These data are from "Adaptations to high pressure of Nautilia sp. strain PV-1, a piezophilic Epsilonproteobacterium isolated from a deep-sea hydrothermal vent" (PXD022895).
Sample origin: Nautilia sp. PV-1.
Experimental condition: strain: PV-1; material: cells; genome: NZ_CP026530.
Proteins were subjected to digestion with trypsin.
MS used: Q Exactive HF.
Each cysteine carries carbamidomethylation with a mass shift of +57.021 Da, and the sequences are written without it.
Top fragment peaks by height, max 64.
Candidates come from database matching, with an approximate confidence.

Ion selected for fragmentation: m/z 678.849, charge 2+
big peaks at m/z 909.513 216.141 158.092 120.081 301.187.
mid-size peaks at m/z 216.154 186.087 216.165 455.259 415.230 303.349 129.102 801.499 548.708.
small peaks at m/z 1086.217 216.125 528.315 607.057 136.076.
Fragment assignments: y3 = 301.187, y4 = 415.230, y5 = 528.315, y9 = 909.513, y9++ = 455.259, b2 = 186.087, y1-H2O = 129.102, a2 = 158.092, imm F = 120.081
Match: NAFDPNGILNPGK, 90%
PTMs: none
Molecular formula: C60H93N17O19
Cleavages seen: 5 of 12
From protein: Glycolate oxidase subunit glcd (NAMH_0817, B9L9B2)
Precursor neutral mass: 1355.683 Da